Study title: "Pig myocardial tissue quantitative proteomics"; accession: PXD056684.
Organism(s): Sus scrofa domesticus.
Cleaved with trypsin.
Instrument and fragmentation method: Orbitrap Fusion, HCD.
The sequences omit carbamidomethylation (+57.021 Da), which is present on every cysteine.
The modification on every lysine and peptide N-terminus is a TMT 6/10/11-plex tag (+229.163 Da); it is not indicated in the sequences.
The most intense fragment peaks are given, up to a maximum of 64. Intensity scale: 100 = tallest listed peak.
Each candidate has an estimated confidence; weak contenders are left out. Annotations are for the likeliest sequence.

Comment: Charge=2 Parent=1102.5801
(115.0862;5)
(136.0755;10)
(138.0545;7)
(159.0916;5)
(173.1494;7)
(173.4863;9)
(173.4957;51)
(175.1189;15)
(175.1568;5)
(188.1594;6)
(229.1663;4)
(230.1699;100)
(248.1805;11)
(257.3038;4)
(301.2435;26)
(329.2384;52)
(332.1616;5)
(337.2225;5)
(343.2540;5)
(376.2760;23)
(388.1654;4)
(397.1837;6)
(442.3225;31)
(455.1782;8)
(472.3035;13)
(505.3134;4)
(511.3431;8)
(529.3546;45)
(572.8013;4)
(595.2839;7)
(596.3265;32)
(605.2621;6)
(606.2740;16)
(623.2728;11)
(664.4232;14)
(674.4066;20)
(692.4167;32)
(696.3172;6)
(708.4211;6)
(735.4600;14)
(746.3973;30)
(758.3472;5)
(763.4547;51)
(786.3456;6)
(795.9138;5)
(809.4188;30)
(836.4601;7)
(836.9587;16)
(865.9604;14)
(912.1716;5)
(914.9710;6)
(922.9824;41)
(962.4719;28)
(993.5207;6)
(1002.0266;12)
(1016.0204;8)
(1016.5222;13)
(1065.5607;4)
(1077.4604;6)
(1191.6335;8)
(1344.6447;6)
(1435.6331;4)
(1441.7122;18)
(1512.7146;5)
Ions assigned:
ion	m/z
y1 +R	175.1189
y6	746.3973
y8 +TD	962.4719
y12	1344.6447
y13 +P	1441.7122
b1 +V	329.2384
b2 +L	442.3225
b3 +S	529.3546
b4 +Y	692.4167
b5 +A	763.4547
b3-H2O	511.3431
b4-H2O	674.4066
a1	301.2435
a4	664.4232
a5	735.4600
YAP internal	332.1616
MQQ internal	388.1654
Imm-Y	136.0755
whole tag	230.1699
ID: VLSYAPGPLDTDMQQIAR [almost certain]
Mods: only the fixed ones | Chemical formula: C94[13C]4H159N24[15N]O30S | Calculated monoisotopic mass: 2203.1510 Da | Mass error: -2.4 ppm | Share of listed intensity explained: 52% | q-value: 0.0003